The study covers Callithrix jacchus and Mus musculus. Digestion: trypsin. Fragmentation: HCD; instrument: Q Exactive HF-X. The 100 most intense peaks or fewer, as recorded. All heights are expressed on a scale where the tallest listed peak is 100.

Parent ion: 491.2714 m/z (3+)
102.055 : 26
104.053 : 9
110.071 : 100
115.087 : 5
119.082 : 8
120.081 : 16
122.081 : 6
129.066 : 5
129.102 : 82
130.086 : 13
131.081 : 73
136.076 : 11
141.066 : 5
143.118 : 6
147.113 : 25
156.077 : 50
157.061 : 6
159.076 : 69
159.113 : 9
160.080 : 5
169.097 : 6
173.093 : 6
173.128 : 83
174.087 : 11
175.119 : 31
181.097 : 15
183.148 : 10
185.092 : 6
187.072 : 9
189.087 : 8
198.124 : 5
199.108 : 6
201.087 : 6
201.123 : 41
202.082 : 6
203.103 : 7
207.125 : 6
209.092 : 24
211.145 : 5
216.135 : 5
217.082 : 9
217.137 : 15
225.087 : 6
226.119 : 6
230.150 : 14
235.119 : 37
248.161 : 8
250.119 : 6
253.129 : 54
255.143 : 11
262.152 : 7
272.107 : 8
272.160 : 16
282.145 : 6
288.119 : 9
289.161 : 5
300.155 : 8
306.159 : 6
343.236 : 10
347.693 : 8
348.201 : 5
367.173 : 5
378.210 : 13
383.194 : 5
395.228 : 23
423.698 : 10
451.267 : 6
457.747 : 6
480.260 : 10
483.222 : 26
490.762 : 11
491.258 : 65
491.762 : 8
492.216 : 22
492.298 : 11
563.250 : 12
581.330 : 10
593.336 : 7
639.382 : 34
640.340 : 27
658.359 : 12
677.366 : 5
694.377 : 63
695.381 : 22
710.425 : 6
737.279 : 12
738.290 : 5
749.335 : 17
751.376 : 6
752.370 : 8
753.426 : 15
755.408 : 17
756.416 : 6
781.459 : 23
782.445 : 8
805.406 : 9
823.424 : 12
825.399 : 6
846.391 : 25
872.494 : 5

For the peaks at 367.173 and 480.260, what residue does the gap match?
Gap of 113.087 observed, consistent with residue mass 113.084 for leucine or isoleucine (L/I).

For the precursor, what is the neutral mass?
1470.792 Da; that is (m/z − 1.00728) times 3.

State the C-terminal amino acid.
Histidine, i.e. H.

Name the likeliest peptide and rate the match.
NSKPIHTTILNPH, 99%

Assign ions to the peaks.
156.077 -> y1; 253.129 -> y2; 367.173 -> y3; 480.260 -> y4; 593.336 -> y5; 694.377 -> y6; 347.693 -> y6++; 202.082 -> b2; 677.366 -> b6; 235.119 -> y2-H2O; 457.747 -> y8-H2O++; 262.152 -> b5-NH3++; 174.087 -> a2; 348.201 -> int PIH; 110.071 -> immonium H; 695.381 -> y6 isotope

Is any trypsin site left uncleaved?
Count: 0.

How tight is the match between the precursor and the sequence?
Against the calculated m/z of 491.2720, the error is -1.3 ppm.

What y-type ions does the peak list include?
y1, y2, y3, y4, y5 and y6.